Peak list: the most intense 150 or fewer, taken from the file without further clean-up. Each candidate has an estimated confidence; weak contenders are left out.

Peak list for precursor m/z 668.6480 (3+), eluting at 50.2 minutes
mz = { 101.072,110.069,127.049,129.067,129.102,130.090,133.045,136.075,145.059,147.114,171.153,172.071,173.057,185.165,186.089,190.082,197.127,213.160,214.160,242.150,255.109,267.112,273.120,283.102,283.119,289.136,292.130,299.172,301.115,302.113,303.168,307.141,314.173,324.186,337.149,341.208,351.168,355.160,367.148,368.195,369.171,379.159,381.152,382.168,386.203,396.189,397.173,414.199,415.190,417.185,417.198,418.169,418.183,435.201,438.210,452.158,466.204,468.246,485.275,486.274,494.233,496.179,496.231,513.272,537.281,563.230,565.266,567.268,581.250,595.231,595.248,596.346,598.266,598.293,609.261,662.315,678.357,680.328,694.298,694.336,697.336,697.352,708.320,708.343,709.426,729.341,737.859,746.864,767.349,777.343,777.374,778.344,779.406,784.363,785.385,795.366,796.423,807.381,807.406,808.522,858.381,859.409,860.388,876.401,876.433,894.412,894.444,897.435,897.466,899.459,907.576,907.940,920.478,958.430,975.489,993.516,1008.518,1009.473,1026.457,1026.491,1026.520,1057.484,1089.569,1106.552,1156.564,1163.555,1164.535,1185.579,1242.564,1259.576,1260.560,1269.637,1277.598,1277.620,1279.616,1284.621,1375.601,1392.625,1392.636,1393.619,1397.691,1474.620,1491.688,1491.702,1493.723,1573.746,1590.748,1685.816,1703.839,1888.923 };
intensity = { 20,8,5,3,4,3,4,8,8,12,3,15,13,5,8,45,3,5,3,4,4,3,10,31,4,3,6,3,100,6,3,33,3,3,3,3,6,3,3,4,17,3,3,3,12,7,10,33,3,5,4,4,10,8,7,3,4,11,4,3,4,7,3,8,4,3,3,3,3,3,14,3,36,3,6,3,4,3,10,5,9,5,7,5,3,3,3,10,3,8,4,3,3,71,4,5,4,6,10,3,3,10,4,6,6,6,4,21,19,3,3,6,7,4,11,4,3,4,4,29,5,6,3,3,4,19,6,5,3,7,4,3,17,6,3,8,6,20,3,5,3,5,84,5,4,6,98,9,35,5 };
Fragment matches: 147.114 y1 +K, 307.141 y2 +C(cam), 435.201 y3 +Q, 598.266 y4 +Y, 697.336 y5 +V, 784.363 y6 +S, 1026.491 y8 +EI, 1163.555 y9 +H, 1277.598 y10 +N, 1392.625 y11 +D, 1491.688 y12 +V, 1590.748 y13 +V, 1703.839 y14 +L, 1888.923 y16 +GQ, 173.057 b2 +N(deam)G, 301.115 b3 +Q, 414.199 b4 +L, 513.272 b5 +V, 785.385 b14^2, 129.102 y1-H2O, 418.169 y3-NH3, 767.349 y6-NH3, 1009.473 y8-NH3, 1259.576 y10-H2O, 1260.560 y10-NH3, 1375.601 y11-NH3, 1573.746 y13-NH3, 1685.816 y14-H2O, 907.940 y15-NH3^2, 283.102 b3-H2O, 396.189 b4-H2O, 397.173 b4-NH3, 145.059 a2, 273.120 a3, 386.203 a4, 485.275 a5, 185.165 int. LV-CO, 186.089 int. GQ, 213.160 int. LV, 242.150 int. QL, 267.112 int. HE, 292.130 int. YQ, 299.172 int. GQL, 314.173 int. VVD, 381.152 int. NHE, 452.158 int. YQC(cam), 466.204 int. VDNH, 494.233 int. NHEI, 496.179 int. DNHE, 101.072 immonium Q, 110.069 immonium H, 136.075 immonium Y, 1393.619 y11 iso1
Putative peptide: N(deam)GQLVVDNHEISVYQC(cam)K
Match confidence: 80%
Alternatives: NGQ(deam)LVVDNHEISVYQC(cam)K (confidence 15%)
Organism: Pan troglodytes | Measured neutral mass: 2002.922 Da

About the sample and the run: The study's record names Pan troglodytes and Pongo pygmaeus. Experimental condition: material: sperm cells. The proteins had been digested by trypsin. Data acquired on Orbitrap Fusion.